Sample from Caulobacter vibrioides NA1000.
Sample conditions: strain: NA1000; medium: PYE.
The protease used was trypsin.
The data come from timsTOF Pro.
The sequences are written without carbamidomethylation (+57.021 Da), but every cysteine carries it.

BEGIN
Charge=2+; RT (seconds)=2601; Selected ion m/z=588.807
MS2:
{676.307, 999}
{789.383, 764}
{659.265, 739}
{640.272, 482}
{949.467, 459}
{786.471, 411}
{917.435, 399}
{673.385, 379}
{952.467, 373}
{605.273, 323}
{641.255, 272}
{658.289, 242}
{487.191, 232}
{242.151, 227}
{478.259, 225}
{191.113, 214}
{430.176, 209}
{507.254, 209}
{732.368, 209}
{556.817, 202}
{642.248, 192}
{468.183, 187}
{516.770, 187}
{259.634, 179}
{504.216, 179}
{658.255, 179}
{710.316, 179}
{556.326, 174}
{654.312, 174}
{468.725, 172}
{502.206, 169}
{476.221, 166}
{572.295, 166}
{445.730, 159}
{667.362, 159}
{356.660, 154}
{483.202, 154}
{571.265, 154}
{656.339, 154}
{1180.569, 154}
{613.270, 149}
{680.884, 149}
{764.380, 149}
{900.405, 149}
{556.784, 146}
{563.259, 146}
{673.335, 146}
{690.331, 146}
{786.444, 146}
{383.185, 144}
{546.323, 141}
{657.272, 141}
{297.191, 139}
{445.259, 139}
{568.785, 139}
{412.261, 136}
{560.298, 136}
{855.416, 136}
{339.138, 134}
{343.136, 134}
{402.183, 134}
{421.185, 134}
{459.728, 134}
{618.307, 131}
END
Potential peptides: {"M[+15.9949]GWLLNAIDK": 0.90}
Elemental formula: C53H85N13O15S; Calculated mass: 1175.6009 Da; Protein: M16 family peptidase (CCNA_02661, A0A0H3CB39); Stretches of unproven order: M1-W3, N6-K10
What each peak is: {"478.26": "y8-NH3++", "560.30": "y5", "673.39": "y6", "786.47": "y7"}